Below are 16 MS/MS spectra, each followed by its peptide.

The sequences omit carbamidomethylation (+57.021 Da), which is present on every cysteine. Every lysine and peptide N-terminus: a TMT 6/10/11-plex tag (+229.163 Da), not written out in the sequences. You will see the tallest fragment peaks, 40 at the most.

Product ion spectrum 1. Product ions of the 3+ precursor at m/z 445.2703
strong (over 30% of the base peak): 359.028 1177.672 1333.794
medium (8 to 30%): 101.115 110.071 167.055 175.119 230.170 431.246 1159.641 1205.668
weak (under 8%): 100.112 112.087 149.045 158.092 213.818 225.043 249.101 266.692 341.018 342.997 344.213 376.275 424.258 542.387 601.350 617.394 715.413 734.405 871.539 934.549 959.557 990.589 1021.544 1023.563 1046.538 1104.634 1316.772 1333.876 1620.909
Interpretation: NSLGNSKR (0.90)
Interpreted peaks: 175.119 y1 | 266.692 y2++ | 990.589 y7 | 344.213 b1 | 431.246 b2 | 601.350 b4 | 158.092 y1-NH3 | 1333.794 p | 112.087 imm R-NH3 | 230.170 intact tag

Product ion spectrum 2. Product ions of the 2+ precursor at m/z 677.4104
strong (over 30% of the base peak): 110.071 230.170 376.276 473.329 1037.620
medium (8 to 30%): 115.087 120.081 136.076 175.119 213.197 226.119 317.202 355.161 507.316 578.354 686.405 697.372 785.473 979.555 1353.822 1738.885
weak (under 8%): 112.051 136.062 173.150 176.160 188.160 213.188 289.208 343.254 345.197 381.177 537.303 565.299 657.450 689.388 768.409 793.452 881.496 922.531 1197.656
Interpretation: SPPADAIPK (0.99)
Interpreted peaks: 376.276 y1 | 473.329 y2 | 657.450 y4 | 1037.620 y8 | 317.202 b1 | 697.372 b5 | 768.409 b6 | 881.496 b7 | 289.208 a1 | 1353.822 p | 355.161 PADA internal | 381.177 PPAD internal | 565.299 PPADAI internal | 230.170 intact tag

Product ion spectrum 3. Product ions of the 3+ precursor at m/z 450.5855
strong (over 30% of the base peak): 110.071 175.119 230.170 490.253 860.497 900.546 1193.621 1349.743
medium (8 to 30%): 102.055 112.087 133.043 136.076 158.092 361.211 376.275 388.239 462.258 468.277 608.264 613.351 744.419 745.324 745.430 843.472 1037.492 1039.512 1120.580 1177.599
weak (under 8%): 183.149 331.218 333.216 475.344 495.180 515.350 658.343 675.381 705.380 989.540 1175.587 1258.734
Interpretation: MEPACKR (0.98)
Interpreted peaks: 175.119 y1 | 860.497 y5 | 989.540 y6 | 361.211 b1 | 490.253 b2 | 658.343 b4 | 158.092 y1-NH3 | 515.350 y2-NH3 | 675.381 y3-NH3 | 745.430 y4-H2O | 843.472 y5-NH3 | 333.216 a1 | 462.258 a2 | 1349.743 p | 102.055 imm E | 112.087 imm R-NH3 | 133.043 imm C(cam) | 230.170 intact tag

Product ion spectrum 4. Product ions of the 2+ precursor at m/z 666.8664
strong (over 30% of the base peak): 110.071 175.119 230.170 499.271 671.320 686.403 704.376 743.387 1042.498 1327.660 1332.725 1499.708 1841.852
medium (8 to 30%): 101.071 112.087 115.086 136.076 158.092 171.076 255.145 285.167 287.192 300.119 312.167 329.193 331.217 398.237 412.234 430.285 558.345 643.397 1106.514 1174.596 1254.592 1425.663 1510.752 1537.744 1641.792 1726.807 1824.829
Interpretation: TQLAVCQQR (0.90)
Interpreted peaks: 175.119 y1 | 331.217 b1 | 643.397 b4 | 158.092 y1-NH3 | 285.167 y2-H2O | 1332.725 p | 101.071 imm Q | 112.087 imm R-NH3 | 230.170 intact tag

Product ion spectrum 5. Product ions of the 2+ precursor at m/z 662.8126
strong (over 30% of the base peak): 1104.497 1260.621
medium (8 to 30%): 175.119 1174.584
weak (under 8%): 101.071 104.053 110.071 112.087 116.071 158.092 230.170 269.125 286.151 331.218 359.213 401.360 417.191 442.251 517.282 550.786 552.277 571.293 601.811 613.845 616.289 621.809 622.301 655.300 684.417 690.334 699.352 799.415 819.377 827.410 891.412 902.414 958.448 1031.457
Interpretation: EM(ox)EQQMQR (0.90)
Interpreted peaks: 175.119 y1 | 690.334 y5 | 819.377 y6 | 359.213 b1 | 891.412 b5 | 158.092 y1-NH3 | 286.151 y2-NH3 | 417.191 y3-NH3 | 902.414 y7-CH4SO | 442.251 b2-CH4SO | 571.293 b3-CH4SO | 699.352 b4-CH4SO | 827.410 b5-CH4SO | 958.448 b6-CH4SO | 331.218 a1 | 101.071 imm Q | 104.053 imm M | 112.087 imm R-NH3 | 230.170 intact tag

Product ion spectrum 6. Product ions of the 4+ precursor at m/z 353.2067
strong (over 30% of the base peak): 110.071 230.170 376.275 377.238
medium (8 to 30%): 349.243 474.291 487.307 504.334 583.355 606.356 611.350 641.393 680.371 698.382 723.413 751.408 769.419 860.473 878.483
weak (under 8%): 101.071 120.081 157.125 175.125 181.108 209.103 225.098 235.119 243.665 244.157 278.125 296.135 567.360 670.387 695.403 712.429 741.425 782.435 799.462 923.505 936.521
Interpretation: FPHSAHQK (0.99)
Interpreted peaks: 376.275 y1 | 504.334 y2 | 641.393 y3 | 712.429 y4 | 799.462 y5 | 936.521 y6 | 377.238 b1 | 474.291 b2 | 611.350 b3 | 698.382 b4 | 769.419 b5 | 487.307 y2-NH3 | 244.157 y2-NH3++ | 695.403 y4-NH3 | 782.435 y5-NH3 | 680.371 b4-H2O | 751.408 b5-H2O | 349.243 a1 | 583.355 a3 | 670.387 a4 | 741.425 a5 | 181.108 AH-CO internal | 209.103 AH internal | 225.098 HS internal | 235.119 PH internal | 278.125 HSA-H2O internal | 296.135 HSA internal | 101.071 imm Q | 110.071 imm H | 120.081 imm F | 230.170 intact tag

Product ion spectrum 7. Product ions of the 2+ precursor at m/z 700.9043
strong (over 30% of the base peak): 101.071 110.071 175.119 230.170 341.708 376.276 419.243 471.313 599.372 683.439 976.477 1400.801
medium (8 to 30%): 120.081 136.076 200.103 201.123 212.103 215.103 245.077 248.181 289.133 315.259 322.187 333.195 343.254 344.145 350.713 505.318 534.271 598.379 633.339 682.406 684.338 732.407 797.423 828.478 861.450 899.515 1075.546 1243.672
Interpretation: FCFLVEK (0.90)
Interpreted peaks: 376.276 y1 | 505.318 y2 | 684.338 b3 | 797.423 b4 | 1400.801 p | 120.081 imm F | 230.170 intact tag

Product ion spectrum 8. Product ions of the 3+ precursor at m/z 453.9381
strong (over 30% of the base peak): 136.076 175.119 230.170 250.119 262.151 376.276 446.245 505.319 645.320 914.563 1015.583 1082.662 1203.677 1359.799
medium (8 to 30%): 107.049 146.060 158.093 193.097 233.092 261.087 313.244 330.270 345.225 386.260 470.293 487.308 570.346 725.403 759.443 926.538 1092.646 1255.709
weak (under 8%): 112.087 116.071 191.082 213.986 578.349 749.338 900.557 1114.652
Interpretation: TDPKDVAR (0.98)
Interpreted peaks: 175.119 y1 | 345.225 y3 | 914.563 y6 | 446.245 b2 | 900.557 b4 | 1015.583 b5 | 1114.652 b6 | 158.093 y1-NH3 | 1359.799 p | 570.346 DPK internal | 112.087 imm R-NH3 | 230.170 intact tag

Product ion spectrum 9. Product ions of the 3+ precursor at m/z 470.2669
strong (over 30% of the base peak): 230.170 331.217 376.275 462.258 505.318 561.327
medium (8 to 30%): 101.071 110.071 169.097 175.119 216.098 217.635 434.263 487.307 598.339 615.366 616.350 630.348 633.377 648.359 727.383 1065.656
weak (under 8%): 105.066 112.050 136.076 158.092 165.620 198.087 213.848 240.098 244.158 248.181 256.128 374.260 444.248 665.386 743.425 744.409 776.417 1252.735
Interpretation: TMVSQQEK (0.99)
Interpreted peaks: 376.275 y1 | 505.318 y2 | 633.377 y3 | 331.217 b1 | 462.258 b2 | 561.327 b3 | 648.359 b4 | 776.417 b5 | 487.307 y2-H2O | 244.158 y2-H2O++ | 615.366 y3-H2O | 616.350 y3-NH3 | 743.425 y4-H2O | 744.409 y4-NH3 | 444.248 b2-H2O | 630.348 b4-H2O | 434.263 a2 | 198.087 SQ-H2O internal | 216.098 SQ internal | 101.071 imm Q | 230.170 intact tag

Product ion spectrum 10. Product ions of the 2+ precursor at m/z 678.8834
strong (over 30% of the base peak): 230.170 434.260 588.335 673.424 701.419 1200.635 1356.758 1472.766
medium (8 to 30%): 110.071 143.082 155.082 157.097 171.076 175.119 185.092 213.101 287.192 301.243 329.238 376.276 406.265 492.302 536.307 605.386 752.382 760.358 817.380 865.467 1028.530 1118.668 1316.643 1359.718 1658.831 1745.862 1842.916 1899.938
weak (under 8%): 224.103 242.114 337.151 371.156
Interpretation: VYLSECK (0.90)
Interpreted peaks: 376.276 y1 | 536.307 y2 | 752.382 y4 | 865.467 y5 | 1028.530 y6 | 329.238 b1 | 492.302 b2 | 605.386 b3 | 301.243 a1 | 1356.758 p | 230.170 intact tag

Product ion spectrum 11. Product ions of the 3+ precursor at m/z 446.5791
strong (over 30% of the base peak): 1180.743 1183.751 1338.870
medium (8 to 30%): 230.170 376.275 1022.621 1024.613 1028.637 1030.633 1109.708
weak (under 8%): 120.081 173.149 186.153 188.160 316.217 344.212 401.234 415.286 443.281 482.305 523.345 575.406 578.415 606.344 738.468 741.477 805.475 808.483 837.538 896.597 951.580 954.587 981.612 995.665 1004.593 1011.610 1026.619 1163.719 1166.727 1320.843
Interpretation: GNENGNFK (0.90)
Interpreted peaks: 376.275 y1 | 523.345 y2 | 401.234 b2 | 120.081 imm F | 230.170 intact tag

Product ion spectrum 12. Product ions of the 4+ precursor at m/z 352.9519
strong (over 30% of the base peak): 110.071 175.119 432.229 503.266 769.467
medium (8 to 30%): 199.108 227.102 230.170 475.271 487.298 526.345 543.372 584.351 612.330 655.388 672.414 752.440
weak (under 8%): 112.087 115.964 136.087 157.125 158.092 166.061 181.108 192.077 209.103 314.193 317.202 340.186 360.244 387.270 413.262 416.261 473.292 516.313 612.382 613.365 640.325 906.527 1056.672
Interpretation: SDAHPELVRR (0.99)
Interpreted peaks: 175.119 y1 | 543.372 y4 | 672.414 y5 | 769.467 y6 | 906.527 y7 | 317.202 b1 | 432.229 b2 | 503.266 b3 | 640.325 b4 | 158.092 y1-NH3 | 314.193 y2-NH3 | 413.262 y3-NH3 | 526.345 y4-NH3 | 655.388 y5-NH3 | 752.440 y6-NH3 | 475.271 a3 | 612.330 a4 | 181.108 AH-CO internal | 199.108 PE-CO internal | 209.103 AH internal | 227.102 PE internal | 340.186 PEL internal | 110.071 imm H | 112.087 imm R-NH3 | 230.170 intact tag

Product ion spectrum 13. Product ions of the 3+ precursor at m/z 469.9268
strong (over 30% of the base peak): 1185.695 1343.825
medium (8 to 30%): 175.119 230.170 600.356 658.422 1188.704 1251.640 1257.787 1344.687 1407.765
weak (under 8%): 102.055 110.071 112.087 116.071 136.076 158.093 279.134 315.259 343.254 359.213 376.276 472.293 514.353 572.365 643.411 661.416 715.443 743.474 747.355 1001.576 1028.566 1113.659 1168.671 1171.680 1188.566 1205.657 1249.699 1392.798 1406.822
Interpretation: EICDKER (0.90)
Interpreted peaks: 175.119 y1 | 661.416 y3 | 359.213 b1 | 472.293 b2 | 747.355 b4 | 158.093 y1-NH3 | 643.411 y3-H2O | 1407.765 p | 102.055 imm E | 112.087 imm R-NH3 | 230.170 intact tag

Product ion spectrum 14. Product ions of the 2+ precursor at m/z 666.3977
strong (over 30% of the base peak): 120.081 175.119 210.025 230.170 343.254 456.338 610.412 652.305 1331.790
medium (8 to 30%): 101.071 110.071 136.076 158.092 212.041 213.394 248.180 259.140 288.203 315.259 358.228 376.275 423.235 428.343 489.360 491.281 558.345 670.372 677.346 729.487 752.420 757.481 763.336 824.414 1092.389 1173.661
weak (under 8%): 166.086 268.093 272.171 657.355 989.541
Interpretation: LSQPLFELR (0.95)
Interpreted peaks: 175.119 y1 | 288.203 y2 | 989.541 y8 | 343.254 b1 | 558.345 b3 | 158.092 y1-NH3 | 315.259 a1 | 1331.790 p | 101.071 imm Q | 120.081 imm F | 230.170 intact tag

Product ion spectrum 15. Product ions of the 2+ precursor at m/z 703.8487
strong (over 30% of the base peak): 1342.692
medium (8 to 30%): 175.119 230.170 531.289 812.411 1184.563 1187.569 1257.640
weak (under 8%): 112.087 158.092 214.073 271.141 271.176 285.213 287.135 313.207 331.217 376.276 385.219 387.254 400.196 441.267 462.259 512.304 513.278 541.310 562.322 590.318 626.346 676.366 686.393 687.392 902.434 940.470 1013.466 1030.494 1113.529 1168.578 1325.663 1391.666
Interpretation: M(ox)QANADQVER (0.90)
Interpreted peaks: 175.119 y1 | 531.289 y4 | 902.434 y8 | 1030.494 y9 | 158.092 y1-NH3 | 287.135 y2-NH3 | 385.219 y3-H2O | 513.278 y4-H2O | 1013.466 y9-NH3 | 441.267 b2-CH4SO | 512.304 b3-CH4SO | 626.346 b4-CH4SO | 812.411 b6-CH4SO | 940.470 b7-CH4SO | 1168.578 b9-CH4SO | 112.087 imm R-NH3 | 230.170 intact tag

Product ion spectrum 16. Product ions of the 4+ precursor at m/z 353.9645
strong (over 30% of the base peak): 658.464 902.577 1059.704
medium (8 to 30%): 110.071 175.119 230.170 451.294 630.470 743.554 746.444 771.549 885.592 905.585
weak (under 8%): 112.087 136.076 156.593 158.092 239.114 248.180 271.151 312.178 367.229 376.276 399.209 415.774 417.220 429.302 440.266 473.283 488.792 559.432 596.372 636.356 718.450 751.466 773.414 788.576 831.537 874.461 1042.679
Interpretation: AKLNESHR (0.99)
Interpreted peaks: 175.119 y1 | 312.178 y2 | 156.593 y2++ | 399.209 y3 | 658.464 b2 | 771.549 b3 | 885.592 b4 | 158.092 y1-NH3 | 630.470 a2 | 743.554 a3 | 110.071 imm H | 112.087 imm R-NH3 | 230.170 intact tag

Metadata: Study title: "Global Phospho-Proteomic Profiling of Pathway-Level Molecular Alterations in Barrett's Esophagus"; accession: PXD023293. The sample material stems from Homo sapiens. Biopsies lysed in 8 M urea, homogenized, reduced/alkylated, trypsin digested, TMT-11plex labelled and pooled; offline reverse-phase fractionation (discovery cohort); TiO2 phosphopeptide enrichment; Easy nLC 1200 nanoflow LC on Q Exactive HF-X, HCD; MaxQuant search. The enzyme used for digestion was trypsin. The mass spectrometer used for acquisition was Q Exactive HF-X. The peak lists were processed by MaxQuant, which moves fragments of known charge to their 1+ m/z.